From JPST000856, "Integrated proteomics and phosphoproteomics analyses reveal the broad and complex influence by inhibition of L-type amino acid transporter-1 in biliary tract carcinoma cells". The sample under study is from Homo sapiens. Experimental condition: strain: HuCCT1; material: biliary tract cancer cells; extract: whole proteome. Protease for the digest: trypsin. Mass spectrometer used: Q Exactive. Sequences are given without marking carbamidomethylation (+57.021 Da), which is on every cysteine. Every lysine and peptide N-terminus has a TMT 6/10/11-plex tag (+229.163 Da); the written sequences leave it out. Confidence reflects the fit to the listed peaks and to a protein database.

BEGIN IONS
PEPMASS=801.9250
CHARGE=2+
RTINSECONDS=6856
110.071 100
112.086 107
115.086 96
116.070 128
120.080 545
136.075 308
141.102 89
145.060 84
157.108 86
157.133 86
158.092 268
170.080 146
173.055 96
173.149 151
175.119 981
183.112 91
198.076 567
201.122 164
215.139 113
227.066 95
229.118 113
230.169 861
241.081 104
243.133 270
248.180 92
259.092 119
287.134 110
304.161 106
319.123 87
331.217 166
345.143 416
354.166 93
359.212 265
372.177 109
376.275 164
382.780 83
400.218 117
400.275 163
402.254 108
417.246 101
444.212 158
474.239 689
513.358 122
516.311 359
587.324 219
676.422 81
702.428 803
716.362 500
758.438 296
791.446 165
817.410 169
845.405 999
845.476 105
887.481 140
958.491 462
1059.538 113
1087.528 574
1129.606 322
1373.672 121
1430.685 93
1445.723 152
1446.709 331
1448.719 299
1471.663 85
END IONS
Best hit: EDLEELEVLER
Conf.: very strong
Formula: C66[13C]4H116N15[15N]O26
Calculated mass: 1601.8351 Da
Precursor mass error: +0.2 ppm
Matched intensity: 59%
Cleavages seen: 10 of 10
Protein: Reticulon-4 (RTN4, Q9NQC3)
Residues: 47-57
Species: Homo sapiens
Measured neutral mass: 1601.835 Da
Order not shown by the fragments: none
Peaks accounted for:
  112.086 Imm-R-17
  157.108 y1-18
  158.092 y1-17
  175.119 y1
  201.122 int. DL-28
  215.139 int. LE-28
  229.118 int. DL
  230.169 whole tag
  241.081 int. EE-18
  243.133 int. LE
  259.092 int. EE
  287.134 y2-17
  304.161 y2
  331.217 a1
  354.166 int. LEE-18
  359.212 b1
  372.177 int. LEE
  400.218 y3-17
  417.246 y3
  474.239 b2
  516.311 y4
  587.324 b3
  716.362 b4
  758.438 y6
  817.410 a5
  845.405 b5
  887.481 y7
  958.491 b6
  1059.538 a7
  1087.528 b7
  1129.606 y9